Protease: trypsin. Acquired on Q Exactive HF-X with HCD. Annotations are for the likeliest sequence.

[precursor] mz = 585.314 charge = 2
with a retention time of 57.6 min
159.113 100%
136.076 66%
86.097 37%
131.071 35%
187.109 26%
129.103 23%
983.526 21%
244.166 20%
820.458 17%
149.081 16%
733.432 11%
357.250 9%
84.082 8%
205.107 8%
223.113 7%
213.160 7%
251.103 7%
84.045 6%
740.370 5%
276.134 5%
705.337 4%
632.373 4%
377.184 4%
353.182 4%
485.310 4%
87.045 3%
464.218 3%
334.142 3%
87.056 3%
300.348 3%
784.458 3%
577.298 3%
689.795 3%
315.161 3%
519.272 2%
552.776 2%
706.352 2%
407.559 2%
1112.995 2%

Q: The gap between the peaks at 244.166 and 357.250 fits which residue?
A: Subtraction gives 113.084, which matches the residue mass of leucine or isoleucine (L/I) (113.084).

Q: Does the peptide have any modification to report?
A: No, nothing to report.

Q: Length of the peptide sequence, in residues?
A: Residue count: 10.

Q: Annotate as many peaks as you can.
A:
ion	m/z
y2+	244.166
y3+	357.250
y4+	485.310
y5+	632.373
y6+	733.432
y7+	820.458
y8+	983.526
b2+	187.109
y1-H2O+	129.103
a2+	159.113
internal YS	251.103
internal FQ	276.134
internal TFQ	377.184
internal STFQ	464.218
Q-NH3 immonium	84.045
K-NH3 immonium	84.082
L/I immonium	86.097
Y immonium	136.076

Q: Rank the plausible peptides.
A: SVYSTFQLPK
Conf.: 0.99